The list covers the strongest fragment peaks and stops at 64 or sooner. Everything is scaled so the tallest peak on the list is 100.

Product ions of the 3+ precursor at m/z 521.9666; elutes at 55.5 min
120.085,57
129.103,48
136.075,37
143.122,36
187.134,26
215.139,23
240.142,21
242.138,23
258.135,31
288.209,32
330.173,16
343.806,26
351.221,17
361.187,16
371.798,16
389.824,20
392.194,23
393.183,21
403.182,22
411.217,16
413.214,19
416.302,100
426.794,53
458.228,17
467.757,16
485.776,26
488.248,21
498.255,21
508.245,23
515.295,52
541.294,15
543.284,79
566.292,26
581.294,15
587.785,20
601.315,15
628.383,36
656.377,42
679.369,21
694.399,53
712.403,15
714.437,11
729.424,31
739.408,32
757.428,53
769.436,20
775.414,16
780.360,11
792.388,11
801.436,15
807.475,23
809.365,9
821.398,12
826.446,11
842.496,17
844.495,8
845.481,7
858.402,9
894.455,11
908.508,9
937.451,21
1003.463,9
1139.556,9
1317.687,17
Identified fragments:
129.103 → y1-18
136.075 → imm. Y
416.302 → y3
515.295 → a5
543.284 → b5
566.292 → b10-17(2+)
628.383 → a6
656.377 → b6
694.399 → y5
739.408 → b7-18
757.428 → b7
807.475 → y6
908.508 → y7
First choice: RLDSALTIYDLRK
Confidence: 0.90
Mods: none; Chemical formula: C69H118N20O21; Precursor mass error: -0.0 ppm; Explained intensity: 37%; From protein: L-lactate dehydrogenase (FMN-dependent) and related alpha-hydroxy acid dehydrogenases (Cgl2918, Q8NLM3); Location: 14-26; Order not shown by the fragments: R1-A5, Y9-D10, L11-K13

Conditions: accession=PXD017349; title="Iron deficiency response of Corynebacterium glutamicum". organism=Corynebacterium glutamicum ATCC 13032. The sample: strain: ATCC 13032; genotype: wild type; material: cells; medium: glucose minimal medium; time: late exponential phase; treatment: regular iron; dose: 36 µM iron. Protease: trypsin. The instrument used was TripleTOF 6600.